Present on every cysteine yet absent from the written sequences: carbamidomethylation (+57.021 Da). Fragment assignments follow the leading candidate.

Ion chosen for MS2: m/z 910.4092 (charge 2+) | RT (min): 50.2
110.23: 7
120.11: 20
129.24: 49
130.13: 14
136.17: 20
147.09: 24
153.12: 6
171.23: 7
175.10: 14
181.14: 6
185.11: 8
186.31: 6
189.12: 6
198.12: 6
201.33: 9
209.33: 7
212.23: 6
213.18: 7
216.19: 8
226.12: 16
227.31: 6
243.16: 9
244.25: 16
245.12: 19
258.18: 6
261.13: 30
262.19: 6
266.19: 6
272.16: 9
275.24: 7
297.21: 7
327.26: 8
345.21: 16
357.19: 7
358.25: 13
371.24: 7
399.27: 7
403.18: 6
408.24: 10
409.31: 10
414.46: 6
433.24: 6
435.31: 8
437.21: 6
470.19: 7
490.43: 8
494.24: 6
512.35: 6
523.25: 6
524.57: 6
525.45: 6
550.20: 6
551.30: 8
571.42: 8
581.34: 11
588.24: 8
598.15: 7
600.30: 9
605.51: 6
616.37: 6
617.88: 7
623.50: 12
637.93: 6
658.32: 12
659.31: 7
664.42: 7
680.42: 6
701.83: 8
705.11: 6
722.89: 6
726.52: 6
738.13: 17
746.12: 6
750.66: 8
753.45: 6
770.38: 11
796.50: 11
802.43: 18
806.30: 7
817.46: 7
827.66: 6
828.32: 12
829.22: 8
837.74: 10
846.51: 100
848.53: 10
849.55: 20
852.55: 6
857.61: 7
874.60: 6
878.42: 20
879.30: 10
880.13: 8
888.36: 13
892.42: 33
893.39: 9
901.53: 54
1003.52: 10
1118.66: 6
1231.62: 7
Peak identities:
| m/z | ion |
|---|---|
| 147.09 | y1 |
| 261.13 | y2 |
| 408.24 | y3 |
| 658.32 | y5 |
| 888.36 | y7 |
| 1003.52 | y8 |
| 846.51 | y14++ |
| 216.19 | b2 |
| 345.21 | b3 |
| 817.46 | b7 |
| 243.16 | y2-H2O |
| 770.38 | y6-NH3 |
| 198.12 | b2-H2O |
| 327.26 | b3-H2O |
| 901.53 | p-H2O++ |
| 120.11 | F immonium |
| 136.17 | Y immonium |
| 659.31 | y5 13C |
Top hit: KSEPM(+15.99)LN(+0.98)DTESYFNK
ID confidence: 98%
Mods: oxidation on M5 and deamidation on N7
Elemental formula: C78H118N18O30S
Theoretical neutral mass: 1818.7982 Da
Precursor error: +3.1 ppm
Observed mass: 1818.804 Da

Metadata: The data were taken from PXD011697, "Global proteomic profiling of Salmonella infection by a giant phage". organism=Salmonella phage SPN3US. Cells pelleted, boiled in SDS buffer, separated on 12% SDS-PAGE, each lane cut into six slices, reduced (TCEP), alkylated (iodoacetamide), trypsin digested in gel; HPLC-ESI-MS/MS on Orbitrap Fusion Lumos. The sample: material: cells; medium: M9CA medium with glucose. Proteins were cut into peptides with trypsin. Mass spectrometer: Orbitrap Fusion Lumos. Fragment masses are of low resolution, good to about 0.5 m/z.